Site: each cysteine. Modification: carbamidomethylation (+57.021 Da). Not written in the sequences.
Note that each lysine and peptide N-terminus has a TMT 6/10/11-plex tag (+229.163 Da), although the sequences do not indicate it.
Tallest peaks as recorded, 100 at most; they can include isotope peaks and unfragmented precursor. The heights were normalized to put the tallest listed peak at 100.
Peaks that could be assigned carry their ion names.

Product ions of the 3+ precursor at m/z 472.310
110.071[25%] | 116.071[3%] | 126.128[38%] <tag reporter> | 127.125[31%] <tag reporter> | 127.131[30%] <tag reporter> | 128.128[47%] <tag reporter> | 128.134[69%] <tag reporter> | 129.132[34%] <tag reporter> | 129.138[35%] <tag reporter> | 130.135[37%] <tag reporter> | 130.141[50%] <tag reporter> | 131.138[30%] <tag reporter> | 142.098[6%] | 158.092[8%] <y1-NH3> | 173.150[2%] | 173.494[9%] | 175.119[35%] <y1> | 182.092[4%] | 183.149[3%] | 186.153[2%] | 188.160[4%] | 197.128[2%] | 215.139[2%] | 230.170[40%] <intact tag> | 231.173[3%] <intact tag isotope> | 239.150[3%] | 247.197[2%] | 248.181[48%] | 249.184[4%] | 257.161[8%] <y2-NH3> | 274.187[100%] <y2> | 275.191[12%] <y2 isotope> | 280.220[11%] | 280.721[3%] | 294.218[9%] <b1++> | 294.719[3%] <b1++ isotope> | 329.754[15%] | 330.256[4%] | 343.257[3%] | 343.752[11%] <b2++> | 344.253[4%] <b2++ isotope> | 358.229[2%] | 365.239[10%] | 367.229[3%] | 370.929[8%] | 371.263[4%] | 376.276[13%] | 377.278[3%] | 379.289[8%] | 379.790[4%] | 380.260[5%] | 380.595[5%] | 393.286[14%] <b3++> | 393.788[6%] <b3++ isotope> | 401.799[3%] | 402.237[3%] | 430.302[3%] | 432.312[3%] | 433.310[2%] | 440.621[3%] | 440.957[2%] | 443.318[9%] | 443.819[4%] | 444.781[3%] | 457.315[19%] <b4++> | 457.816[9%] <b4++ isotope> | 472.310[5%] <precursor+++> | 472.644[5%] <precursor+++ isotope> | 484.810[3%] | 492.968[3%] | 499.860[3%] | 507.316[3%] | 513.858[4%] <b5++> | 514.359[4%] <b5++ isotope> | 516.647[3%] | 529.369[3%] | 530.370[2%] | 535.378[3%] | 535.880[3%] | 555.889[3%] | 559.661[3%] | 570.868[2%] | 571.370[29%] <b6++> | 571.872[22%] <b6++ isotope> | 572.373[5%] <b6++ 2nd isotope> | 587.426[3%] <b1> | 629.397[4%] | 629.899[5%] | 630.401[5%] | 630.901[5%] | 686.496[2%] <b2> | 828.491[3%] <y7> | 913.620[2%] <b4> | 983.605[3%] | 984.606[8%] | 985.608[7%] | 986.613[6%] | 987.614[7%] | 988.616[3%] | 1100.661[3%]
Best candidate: KVVQLDVR
Conf.: 99%
PTMs: only the fixed ones; Share of listed intensity explained: 69%; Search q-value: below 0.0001; Protein: Apoptosis-inducing factor 1, mitochondrial (AIFM1, A0A0B8RTX7); Neutral mass: 1413.908 Da; Order not fixed by the main ion series: none

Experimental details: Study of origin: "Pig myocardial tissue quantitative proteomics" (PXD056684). Sample origin: Sus scrofa domesticus. For digestion, trypsin was used. Instrument = Orbitrap Fusion; fragmentation = HCD.